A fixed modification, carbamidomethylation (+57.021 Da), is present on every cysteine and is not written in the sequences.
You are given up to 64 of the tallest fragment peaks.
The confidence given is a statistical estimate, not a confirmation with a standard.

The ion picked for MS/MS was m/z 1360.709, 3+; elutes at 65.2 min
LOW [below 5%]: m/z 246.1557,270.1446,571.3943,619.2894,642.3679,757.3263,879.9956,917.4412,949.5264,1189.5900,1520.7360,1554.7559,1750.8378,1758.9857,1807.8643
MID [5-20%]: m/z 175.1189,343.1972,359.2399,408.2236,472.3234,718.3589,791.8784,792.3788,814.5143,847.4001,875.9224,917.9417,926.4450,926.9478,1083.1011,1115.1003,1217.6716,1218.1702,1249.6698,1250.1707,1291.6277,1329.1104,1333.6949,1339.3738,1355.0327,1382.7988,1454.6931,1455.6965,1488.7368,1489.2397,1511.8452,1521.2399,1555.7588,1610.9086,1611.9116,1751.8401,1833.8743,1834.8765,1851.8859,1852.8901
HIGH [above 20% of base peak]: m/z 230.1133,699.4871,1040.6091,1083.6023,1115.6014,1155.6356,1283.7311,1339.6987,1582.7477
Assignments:
y1 175.1189
y2 246.1557
y3 359.2399
y4 472.3234
y5 571.3943
y6 699.4871
y7 814.5143
y9 1040.6091
y10 1155.6356
y11 1283.7311
y11++ 642.3679
y12 1382.7988
y13 1511.8452
y14 1610.9086
y20++ 1115.1003
y23++ 1249.6698
b2 230.1133
b3 343.1972
b10 1291.6277
b11 1454.6931
b12 1582.7477
b12++ 791.8784
b14 1750.8378
b14++ 875.9224
b15 1851.8859
b15++ 926.4450
b26++ 1520.7360
y20-CH4SO++ 1083.1011
y23-CH4SO++ 1217.6716
b15-H2O 1833.8743
b15-H2O++ 917.4412
b15-NH3++ 917.9417
a12 1554.7559
internal-PAT 270.1446
internal-PGLGM(ox)F 619.2894
b12++ iso1 792.3788
b15++ iso1 926.9478
y20-CH4SO++ iso1 1083.6023
y20++ iso1 1115.6014
y23-CH4SO++ iso1 1218.1702
y23++ iso1 1250.1707
b11 iso1 1455.6965
b26++ iso1 1521.2399
a12 iso1 1555.7588
y14 iso1 1611.9116
b14 iso1 1751.8401
b15-H2O iso1 1834.8765
b15 iso1 1852.8901
Suggested sequence: TQLYDKQREEYQPATPGLGM(ox)FVEVKDPEDKVILAR
Certainty: 0.99
Alternatives: none found
Formula: C181H287N47O58S
Taxon: Homo sapiens

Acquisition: The specimen is from Homo sapiens. The sample: clinical group: histologically normal; time: fetal; material: liver; extract: basic reversed-phase peptide fractionation; method: basic reversed-phase fractionation, LTQ Orbitrap Elite; fraction: 33. The sample was digested using trypsin. The spectra were recorded with HCD fragmentation.